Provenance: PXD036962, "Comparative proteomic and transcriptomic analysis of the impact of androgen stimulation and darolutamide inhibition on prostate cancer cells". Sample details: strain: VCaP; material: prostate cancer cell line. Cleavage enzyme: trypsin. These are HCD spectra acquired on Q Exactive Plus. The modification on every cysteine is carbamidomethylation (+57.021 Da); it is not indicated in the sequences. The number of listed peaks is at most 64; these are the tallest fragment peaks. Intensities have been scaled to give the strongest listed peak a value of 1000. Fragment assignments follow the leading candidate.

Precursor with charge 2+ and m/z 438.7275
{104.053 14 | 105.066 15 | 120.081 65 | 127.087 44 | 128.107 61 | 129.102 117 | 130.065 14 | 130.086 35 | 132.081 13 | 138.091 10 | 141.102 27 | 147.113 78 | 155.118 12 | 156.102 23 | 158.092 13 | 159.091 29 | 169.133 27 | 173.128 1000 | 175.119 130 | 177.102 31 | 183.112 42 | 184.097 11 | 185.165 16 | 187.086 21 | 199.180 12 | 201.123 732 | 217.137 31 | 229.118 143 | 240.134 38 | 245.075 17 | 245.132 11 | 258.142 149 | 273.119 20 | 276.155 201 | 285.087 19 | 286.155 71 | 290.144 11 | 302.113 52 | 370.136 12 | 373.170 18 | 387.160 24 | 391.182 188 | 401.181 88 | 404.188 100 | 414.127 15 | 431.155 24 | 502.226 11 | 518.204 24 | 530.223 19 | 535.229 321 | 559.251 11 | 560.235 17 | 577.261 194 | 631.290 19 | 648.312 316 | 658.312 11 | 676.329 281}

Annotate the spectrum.
ion	m/z
y1 +K	147.113
y2 +E	276.155
y3 +D	391.182
y4 +W	577.261
y5 +V	676.329
b2 +SI	201.123
y1-18	129.102
y1-17	130.086
y2-18	258.142
y3-18	373.170
y4-18	559.251
y4-17	560.235
y5-18	658.312
b2-18	183.112
a2	173.128
internal DE	245.075
internal VW	286.155
internal WD	302.113
internal VWD	401.181
internal WDE	431.155
internal VWDE	530.223
imm W	159.091

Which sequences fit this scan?
SIVWDEK, probability 99%

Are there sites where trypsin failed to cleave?
It has none.